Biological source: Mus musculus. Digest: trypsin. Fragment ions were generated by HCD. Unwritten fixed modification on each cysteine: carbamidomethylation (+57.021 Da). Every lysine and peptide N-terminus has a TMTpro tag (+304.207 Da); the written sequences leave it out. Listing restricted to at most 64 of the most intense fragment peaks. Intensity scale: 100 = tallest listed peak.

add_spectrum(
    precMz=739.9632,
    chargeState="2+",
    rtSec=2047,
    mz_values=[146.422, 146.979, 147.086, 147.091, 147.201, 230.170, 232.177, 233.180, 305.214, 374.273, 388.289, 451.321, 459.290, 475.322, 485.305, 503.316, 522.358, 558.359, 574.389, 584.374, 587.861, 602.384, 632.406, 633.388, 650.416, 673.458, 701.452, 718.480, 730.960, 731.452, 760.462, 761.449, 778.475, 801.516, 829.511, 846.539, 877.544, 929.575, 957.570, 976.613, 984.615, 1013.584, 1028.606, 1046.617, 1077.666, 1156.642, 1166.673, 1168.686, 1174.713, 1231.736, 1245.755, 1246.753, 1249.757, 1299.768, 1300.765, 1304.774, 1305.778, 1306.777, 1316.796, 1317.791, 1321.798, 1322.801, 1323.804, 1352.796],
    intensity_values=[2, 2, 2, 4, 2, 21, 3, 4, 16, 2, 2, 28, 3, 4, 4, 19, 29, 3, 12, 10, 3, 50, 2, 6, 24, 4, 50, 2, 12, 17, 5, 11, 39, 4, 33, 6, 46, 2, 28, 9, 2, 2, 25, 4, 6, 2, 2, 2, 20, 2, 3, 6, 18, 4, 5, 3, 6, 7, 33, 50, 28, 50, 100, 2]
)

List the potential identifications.
PTVVQQAK
ID confidence: confident
Runners-up: nothing close

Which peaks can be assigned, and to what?
| m/z | ion |
|---|---|
| 305.214 | tag ion |
| 374.273 | a1 |
| 451.321 | y1 |
| 475.322 | a2 |
| 485.305 | b2-H2O |
| 503.316 | b2 |
| 522.358 | y2 |
| 574.389 | a3 |
| 584.374 | b3-H2O |
| 602.384 | b3 |
| 632.406 | y3-H2O |
| 633.388 | y3-NH3 |
| 650.416 | y3 |
| 673.458 | a4 |
| 701.452 | b4 |
| 730.960 | parent-H2O++ |
| 731.452 | parent-NH3++ |
| 760.462 | y4-H2O |
| 761.449 | y4-NH3 |
| 778.475 | y4 |
| 801.516 | a5 |
| 829.511 | b5 |
| 877.544 | y5 |
| 929.575 | a6 |
| 957.570 | b6 |
| 976.613 | y6 |
| 1028.606 | b7 |
| 1077.666 | y7 |

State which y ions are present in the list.
y1, y2, y3, y4, y5, y6 and y7.

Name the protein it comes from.
Inter-alpha-trypsin inhibitor heavy chain H5 (Itih5, Q8BJD1), residues 241 to 248; the same sequence is also encoded elsewhere (other genes: 1).

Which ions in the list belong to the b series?
b2, b3, b4, b5, b6 and b7.

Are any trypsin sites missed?
No missed sites.